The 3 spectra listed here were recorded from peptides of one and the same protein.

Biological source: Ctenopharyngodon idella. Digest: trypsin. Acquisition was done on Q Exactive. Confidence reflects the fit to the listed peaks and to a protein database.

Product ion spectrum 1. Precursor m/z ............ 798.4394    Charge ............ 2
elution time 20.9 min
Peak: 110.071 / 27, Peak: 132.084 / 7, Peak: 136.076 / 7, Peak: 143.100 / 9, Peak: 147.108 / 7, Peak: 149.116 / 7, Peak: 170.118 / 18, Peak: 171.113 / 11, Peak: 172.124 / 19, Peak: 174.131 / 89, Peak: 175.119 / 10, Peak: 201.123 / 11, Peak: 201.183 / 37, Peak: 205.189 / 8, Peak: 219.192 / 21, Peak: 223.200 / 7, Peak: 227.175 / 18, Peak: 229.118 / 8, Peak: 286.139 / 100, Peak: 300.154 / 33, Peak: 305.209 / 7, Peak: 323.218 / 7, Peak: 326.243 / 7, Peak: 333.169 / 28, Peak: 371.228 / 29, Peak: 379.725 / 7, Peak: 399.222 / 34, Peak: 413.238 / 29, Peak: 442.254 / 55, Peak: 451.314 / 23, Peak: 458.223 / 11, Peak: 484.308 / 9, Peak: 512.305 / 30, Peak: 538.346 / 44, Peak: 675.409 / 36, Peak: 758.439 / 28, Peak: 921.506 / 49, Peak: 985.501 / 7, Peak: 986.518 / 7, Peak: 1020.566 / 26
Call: VADLLVYM(ox)HSK(itraq8) (99%)
Fragment ions: 451.314 y1+ +K(itraq8), 538.346 y2+ +S, 675.409 y3+ +H, 985.501 y5+ +YM(ox), 171.113 b2+ +VA, 286.139 b3+ +D, 399.222 b4+ +L, 512.305 b5+ +L, 758.439 y4-CH4SO+, 921.506 y5-CH4SO+, 371.228 a4+, 484.308 a5+, 300.154 internal-ADL, 326.243 internal-LLV, 413.238 internal-ADLL, 110.071 immonium H, 136.076 immonium Y, 305.209 whole tag

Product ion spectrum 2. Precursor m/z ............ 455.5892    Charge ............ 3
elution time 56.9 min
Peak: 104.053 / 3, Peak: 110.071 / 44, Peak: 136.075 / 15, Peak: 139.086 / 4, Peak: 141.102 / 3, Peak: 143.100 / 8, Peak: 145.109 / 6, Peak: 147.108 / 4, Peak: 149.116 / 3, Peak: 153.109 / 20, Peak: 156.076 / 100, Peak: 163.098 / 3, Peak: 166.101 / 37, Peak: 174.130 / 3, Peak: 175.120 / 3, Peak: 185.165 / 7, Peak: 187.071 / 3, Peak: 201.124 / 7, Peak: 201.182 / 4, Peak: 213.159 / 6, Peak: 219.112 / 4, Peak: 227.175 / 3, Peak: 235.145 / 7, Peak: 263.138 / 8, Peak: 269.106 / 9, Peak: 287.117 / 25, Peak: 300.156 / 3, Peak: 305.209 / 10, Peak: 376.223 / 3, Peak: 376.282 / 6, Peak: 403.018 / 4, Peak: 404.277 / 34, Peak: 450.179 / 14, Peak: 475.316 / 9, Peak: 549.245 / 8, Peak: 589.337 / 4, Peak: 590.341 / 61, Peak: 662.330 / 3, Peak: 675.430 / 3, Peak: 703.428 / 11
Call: (itraq8)-VADLLVYMH (99%)
Fragment ions: 156.076 y1+ +H, 287.117 y2+ +M, 450.179 y3+ +Y, 549.245 y4+ +V, 662.330 y5+ +L, 404.277 b1+ +(itraq8)-V, 475.316 b2+ +A, 590.341 b3+ +D, 703.428 b4+ +L, 269.106 y2-H2O+, 376.282 a1+, 675.430 a4+, 185.165 internal-LV-CO, 187.071 internal-AD, 213.159 internal-LV, 227.175 internal-LL, 235.145 internal-VY-CO, 263.138 internal-VY, 300.156 internal-ADL, 376.223 internal-LVY, 104.053 immonium M, 110.071 immonium H, 136.075 immonium Y, 305.209 whole tag

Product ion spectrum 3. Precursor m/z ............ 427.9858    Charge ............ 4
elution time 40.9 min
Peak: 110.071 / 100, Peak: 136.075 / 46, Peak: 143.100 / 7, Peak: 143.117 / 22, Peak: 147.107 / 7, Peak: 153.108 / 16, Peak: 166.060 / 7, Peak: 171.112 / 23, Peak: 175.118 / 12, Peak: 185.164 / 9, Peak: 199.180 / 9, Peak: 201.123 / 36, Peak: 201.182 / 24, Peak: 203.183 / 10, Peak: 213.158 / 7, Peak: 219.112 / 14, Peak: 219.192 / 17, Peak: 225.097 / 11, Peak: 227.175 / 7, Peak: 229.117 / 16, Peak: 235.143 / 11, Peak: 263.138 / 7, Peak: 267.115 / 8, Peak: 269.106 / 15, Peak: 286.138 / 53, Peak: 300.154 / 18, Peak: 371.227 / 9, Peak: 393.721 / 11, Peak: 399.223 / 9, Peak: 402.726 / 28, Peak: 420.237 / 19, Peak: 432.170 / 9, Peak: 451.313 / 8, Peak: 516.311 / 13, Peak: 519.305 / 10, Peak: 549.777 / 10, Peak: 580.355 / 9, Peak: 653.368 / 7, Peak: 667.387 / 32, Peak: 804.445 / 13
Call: VADLLVYMHSK(itraq8)E (99%)
Fragment ions: 580.355 y2+ +K(itraq8)E, 667.387 y3+ +S, 804.445 y4+ +H, 402.726 y4++, 549.777 y6++ +YM, 171.112 b2+ +VA, 286.138 b3+ +D, 399.223 b4+ +L, 393.721 y4-H2O++, 143.117 a2+, 371.227 a4+, 185.164 internal-LV-CO, 199.180 internal-LL-CO, 201.123 internal-DL-CO, 213.158 internal-LV, 225.097 internal-HS, 227.175 internal-LL, 229.117 internal-DL, 235.143 internal-VY-CO, 263.138 internal-VY, 269.106 internal-MH, 300.154 internal-ADL, 432.170 internal-YMH, 110.071 immonium H, 136.075 immonium Y

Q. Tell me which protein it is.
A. glyceraldehyde-3-phosphate dehydrogenase (phosphorylating) (Q8AY85).

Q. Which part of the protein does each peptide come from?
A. VADLLVYMH (193-201), VADLLVYMHSK (193-203), VADLLVYMHSKE (193-204).

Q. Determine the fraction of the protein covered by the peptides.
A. 12 of 204 residues; coverage 6%.